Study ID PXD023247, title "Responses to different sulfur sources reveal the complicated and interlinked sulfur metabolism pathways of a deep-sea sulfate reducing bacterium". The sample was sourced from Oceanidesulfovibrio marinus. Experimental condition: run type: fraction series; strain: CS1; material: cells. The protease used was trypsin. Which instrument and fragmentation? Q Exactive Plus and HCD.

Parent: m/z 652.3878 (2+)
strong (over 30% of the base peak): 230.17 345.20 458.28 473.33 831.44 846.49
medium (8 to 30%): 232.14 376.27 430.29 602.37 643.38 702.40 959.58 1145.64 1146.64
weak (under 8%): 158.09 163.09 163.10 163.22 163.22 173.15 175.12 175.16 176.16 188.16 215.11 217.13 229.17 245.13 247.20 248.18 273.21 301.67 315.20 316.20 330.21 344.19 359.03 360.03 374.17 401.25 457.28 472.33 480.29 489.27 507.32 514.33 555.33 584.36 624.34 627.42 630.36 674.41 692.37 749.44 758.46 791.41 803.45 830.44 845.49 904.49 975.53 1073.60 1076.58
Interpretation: [+229.1629]-DLPFEPK[+229.1629] (confidence 99%)
Chemical formula: C56[13C]8H100N10[15N]2O16 | Calculated monoisotopic mass: 1302.7589 Da | Explained intensity: 74% | Backbone bonds with an ion: 6 of 6 | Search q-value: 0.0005 | Order not shown by the fragments: none
Annotation: {"217.13": "internal-PF-CO", "230.17": "intact tag", "245.13": "internal-PF", "345.20": "b1", "374.17": "internal-PFE", "376.27": "y1", "430.29": "a2", "458.28": "b2", "473.33": "y2", "480.29": "y6(2+)", "555.33": "b3", "584.36": "y3-H2O", "602.37": "y3", "643.38": "precursor-H2O(2+)", "674.41": "a4", "702.40": "b4", "749.44": "y4", "803.45": "a5", "831.44": "b5", "846.49": "y5", "959.58": "y6"}